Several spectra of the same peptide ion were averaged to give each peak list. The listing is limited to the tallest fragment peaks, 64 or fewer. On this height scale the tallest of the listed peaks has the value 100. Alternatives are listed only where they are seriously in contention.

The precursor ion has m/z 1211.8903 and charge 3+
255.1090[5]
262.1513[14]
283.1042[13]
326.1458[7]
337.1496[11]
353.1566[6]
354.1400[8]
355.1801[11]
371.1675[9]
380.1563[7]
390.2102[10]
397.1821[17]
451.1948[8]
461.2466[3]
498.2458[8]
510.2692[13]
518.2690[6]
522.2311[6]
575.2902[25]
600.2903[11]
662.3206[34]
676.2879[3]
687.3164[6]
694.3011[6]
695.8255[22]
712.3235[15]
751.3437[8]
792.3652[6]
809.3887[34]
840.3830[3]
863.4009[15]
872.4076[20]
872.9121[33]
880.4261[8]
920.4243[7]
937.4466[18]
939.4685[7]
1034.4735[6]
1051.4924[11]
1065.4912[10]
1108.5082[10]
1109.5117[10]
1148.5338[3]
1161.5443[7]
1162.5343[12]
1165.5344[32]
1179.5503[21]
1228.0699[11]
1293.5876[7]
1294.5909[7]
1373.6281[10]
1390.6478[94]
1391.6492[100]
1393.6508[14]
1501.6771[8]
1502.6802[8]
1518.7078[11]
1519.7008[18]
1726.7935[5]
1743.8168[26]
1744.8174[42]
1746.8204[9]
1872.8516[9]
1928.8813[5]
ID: QGGGAPAGGN[Deamidated]IGGGQPQGGWGQPQQPQGGNQFSGGAQSR
Est. probability: 35%
Other candidates: QGGGAPAGGNIGGGQPQ[Deamidated]GGWGQPQQPQGGNQFSGGAQSR (35%); QGGGAPAGGNIGGGQPQGGWGQ[Deamidated]PQQPQGGNQFSGGAQSR (10%); QGGGAPAGGNIGGGQPQGGWGQPQ[Deamidated]QPQGGNQFSGGAQSR (5%)
Localization is not certain.
From protein: Single-stranded DNA-binding protein (ssb, P0AGE0)
Taxon: Escherichia coli
Peak assignments (best match): 262.15 (y2), 283.10 (b4-NH3), 353.16 (b5-H2O), 354.14 (b5-NH3), 371.17 (b5), 390.21 (y3), 451.19 (b6-NH3), 461.25 (y4), 518.27 (y5), 522.23 (b7-NH3), 575.29 (y6), 662.32 (y7), 687.32 (y14-NH3++), 695.83 (y14++), 751.34 (y15-NH3++), 792.37 (y8-NH3), 809.39 (y8), 863.40 (b11-H2O), 872.41 (y17++), 872.91 (y17++ iso1), 920.42 (b12-H2O), 937.45 (y9), 1034.47 (b14-H2O), 1051.49 (y10), 1108.51 (y11), 1109.51 (y11 iso1), 1162.53 (b15-H2O), 1165.53 (y12), 1293.59 (y13), 1294.59 (y13 iso1), 1373.63 (y14-NH3), 1390.65 (y14), 1391.65 (y14 iso1), 1501.68 (b19-H2O), 1502.68 (b19-H2O iso1), 1518.71 (y15), 1519.70 (b19), 1726.79 (y17-NH3), 1743.82 (y17), 1744.82 (y17 iso1), 1872.85 (b22-H2O), 1928.88 (y19)

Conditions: Biological source: Escherichia coli. The fragments were produced by HCD.